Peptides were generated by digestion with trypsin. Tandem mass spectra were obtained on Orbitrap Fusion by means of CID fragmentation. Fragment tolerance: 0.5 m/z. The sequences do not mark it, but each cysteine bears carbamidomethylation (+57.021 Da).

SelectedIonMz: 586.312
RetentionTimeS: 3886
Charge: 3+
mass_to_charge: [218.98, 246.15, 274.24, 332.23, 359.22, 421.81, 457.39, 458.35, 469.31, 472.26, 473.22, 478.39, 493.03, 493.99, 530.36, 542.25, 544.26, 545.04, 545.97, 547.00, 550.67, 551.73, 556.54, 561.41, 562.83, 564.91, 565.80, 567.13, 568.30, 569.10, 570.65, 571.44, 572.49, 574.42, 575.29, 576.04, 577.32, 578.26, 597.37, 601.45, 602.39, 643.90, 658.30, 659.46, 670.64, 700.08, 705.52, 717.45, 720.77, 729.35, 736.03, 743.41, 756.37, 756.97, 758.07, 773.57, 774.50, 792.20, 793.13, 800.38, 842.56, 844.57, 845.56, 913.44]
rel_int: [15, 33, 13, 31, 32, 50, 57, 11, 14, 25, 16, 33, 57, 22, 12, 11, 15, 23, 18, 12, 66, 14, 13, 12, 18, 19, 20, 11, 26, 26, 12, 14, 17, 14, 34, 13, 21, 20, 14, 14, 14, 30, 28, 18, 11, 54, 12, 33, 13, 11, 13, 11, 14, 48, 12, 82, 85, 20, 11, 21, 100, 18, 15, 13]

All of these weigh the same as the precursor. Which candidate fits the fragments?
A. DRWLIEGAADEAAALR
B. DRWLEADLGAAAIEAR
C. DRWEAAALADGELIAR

C; DRWEAAALADGELIAR. Matched b and y ion counts: 7 for A, 9 for B and 18 for C.

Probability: 99%
Peaks accounted for: 246.15 y2; 359.22 y3; 457.39 b8++; 472.26 y4; 493.03 b9++; 550.67 y11++ or b10++; 601.45 y5; 658.30 b5 or y6; 700.08 b13++; 729.35 b6; 743.41 y14++; 756.37 b14++ or y7-NH3; 773.57 y7; 800.38 b7; 913.44 b8